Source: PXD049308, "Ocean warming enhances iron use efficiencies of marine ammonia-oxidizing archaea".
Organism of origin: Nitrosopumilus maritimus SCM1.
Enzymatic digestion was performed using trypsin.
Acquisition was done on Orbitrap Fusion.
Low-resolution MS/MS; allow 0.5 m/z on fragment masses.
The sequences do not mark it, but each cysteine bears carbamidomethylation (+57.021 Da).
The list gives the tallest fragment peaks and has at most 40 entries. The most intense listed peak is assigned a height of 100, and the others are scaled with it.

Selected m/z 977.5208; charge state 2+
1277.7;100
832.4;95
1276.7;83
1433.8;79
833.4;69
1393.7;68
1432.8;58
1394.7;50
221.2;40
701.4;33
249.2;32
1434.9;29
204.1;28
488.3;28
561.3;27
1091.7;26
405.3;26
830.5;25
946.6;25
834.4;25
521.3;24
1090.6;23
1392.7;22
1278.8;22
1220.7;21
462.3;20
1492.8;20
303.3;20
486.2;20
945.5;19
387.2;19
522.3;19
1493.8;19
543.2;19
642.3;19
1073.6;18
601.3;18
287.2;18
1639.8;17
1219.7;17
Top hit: TFSSVGVGELFTQLNAVGK
Reliability: secure, 99%
Precursor error: +3.2 ppm
Protein: Uroporphyrinogen III synthase HEM4 (Nmar_0493, A9A1A3)
Location: 119-137
Measured neutral mass: 1953.027 Da
Order taken from the database: T1-F2, S3-V5, G6-V7, L10-F11, T12-Q13, N15-A16, G18-K19
Annotation:
  1276.7 y12
  1432.8 y14
  221.2 a2
  249.2 b2
  204.1 y2
  488.3 y5
  561.3 b6-H2O
  405.3 b4-H2O
  830.5 y8
  1090.6 y10
  303.3 y3
  522.3 b5
  1073.6 y10-NH3
  601.3 y6
  1219.7 y11